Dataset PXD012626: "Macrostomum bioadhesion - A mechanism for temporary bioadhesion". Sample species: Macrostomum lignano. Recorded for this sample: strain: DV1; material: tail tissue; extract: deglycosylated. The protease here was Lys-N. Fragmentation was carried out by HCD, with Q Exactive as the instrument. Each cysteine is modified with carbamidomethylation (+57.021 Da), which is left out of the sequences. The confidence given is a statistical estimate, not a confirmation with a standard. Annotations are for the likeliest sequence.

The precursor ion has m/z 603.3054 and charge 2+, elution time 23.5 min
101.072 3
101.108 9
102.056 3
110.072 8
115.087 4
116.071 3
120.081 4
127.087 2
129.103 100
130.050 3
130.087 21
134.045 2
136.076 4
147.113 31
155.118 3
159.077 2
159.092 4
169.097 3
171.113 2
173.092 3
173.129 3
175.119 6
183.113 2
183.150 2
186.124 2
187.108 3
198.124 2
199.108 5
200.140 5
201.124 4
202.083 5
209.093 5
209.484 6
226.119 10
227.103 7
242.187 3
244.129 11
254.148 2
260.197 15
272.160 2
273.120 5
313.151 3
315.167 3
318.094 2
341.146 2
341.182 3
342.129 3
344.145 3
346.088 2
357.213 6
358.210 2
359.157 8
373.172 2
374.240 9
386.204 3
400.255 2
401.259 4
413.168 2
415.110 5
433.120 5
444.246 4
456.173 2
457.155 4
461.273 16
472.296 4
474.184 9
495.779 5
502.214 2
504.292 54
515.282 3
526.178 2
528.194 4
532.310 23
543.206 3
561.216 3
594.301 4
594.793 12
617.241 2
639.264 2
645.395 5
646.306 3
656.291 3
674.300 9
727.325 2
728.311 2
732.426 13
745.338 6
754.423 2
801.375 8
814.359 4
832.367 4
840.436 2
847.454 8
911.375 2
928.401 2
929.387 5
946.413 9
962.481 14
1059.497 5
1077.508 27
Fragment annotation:
| m/z | ion |
|---|---|
| 147.113 | y1 +K |
| 260.197 | y2 +L |
| 374.240 | y3 +N |
| 461.273 | y4 +S |
| 532.310 | y5 +A |
| 645.395 | y6 +I |
| 732.426 | y7 +S |
| 847.454 | y8 +D |
| 962.481 | y9 +D |
| 1077.508 | y10 +D |
| 244.129 | b2 +KD |
| 359.157 | b3 +D |
| 474.184 | b4 +D |
| 561.216 | b5 +S |
| 674.300 | b6 +I |
| 745.338 | b7 +A |
| 373.172 | b7++ |
| 832.367 | b8 +S |
| 946.413 | b9 +N |
| 1059.497 | b10 +L |
| 129.103 | y1-H2O |
| 130.087 | y1-NH3 |
| 242.187 | y2-H2O |
| 357.213 | y3-NH3 |
| 444.246 | y4-NH3 |
| 515.282 | y5-NH3 |
| 226.119 | b2-H2O |
| 227.103 | b2-NH3 |
| 341.146 | b3-H2O |
| 342.129 | b3-NH3 |
| 456.173 | b4-H2O |
| 457.155 | b4-NH3 |
| 543.206 | b5-H2O |
| 656.291 | b6-H2O |
| 727.325 | b7-H2O |
| 728.311 | b7-NH3 |
| 814.359 | b8-H2O |
| 928.401 | b9-H2O |
| 929.387 | b9-NH3 |
| 101.108 | a1 |
| 646.306 | a6 |
| 594.301 | precursor-H2O++ |
| 594.793 | precursor-NH3++ |
| 159.077 | internal-AS |
| 173.129 | internal-SI-CO |
| 183.113 | internal-SI-H2O |
| 201.124 | internal-SI |
| 202.083 | internal-SN |
| 254.148 | internal-SIA-H2O |
| 272.160 | internal-SIA |
| 273.120 | internal-ASN |
| 315.167 | internal-SNL |
| 318.094 | internal-DDS |
| 346.088 | internal-DDD |
| 386.204 | internal-IASN |
| 433.120 | internal-DDDS |
Best match: KDDDSIASNLK (0.99)
Precursor mass error: +2.2 ppm
Explained intensity: 71%
Neutral mass: 1204.596 Da
Stretches of unproven order: none